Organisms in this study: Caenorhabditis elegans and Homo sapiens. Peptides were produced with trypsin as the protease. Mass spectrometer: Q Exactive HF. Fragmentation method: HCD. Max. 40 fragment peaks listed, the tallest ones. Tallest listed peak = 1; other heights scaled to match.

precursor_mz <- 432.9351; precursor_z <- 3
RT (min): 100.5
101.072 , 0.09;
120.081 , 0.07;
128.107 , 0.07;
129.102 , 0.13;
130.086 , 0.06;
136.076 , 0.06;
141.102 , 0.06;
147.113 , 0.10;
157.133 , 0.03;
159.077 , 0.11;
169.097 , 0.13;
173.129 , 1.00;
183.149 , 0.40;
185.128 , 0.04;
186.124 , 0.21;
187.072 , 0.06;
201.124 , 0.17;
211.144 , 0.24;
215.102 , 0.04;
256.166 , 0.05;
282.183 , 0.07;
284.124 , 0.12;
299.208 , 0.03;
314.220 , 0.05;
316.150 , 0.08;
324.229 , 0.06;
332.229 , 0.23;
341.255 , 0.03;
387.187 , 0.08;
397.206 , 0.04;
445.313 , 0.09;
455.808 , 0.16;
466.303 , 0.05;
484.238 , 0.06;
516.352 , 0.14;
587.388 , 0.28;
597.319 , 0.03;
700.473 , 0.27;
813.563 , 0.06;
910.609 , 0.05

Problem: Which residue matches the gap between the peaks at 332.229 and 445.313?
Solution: The residue mass of leucine or isoleucine (L/I) is 113.084, which matches the gap of 113.084.

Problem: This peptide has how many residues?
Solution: Residue count: 12.

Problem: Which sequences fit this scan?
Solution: TVDAPILAAIK(cam)K (fairly confident, 90%)

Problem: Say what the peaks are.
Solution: 147.113 [y1]; 332.229 [y2]; 445.313 [y3]; 516.352 [y4]; 587.388 [y5]; 700.473 [y6]; 813.563 [y7]; 910.609 [y8]; 455.808 [y8²⁺]; 201.124 [b2]; 316.150 [b3]; 387.187 [b4]; 484.238 [b5]; 597.319 [b6]; 129.102 [y1-H2O]; 130.086 [y1-NH3]; 314.220 [y2-H2O]; 173.129 [a2]; 141.102 [AP-CO internal]; 157.133 [LA-CO internal]; 159.077 [DA-CO internal]; 169.097 [AP internal]; 183.149 [PI-CO internal]; 185.128 [LA internal]; 187.072 [DA internal]; 211.144 [PI internal]; 215.102 [VD internal]; 256.166 [LAA internal]; 282.183 [API internal]; 284.124 [DAP internal]; 299.208 [IK(cam) internal]; 324.229 [PIL internal]; 397.206 [DAPI internal]; 466.303 [PILAA internal]

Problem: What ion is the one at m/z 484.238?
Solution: m/z 484.238: b5, the first 5 residues (TVDAP), charge 1+.

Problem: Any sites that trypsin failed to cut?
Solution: None.

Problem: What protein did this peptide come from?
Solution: Large ribosomal subunit protein eL6 (rpl-6, P47991, Caenorhabditis elegans), residues 178 to 189.

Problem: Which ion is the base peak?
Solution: m/z 173.129 is assigned as a2, that is, the first 2 residues (TV), charge 1+, minus CO.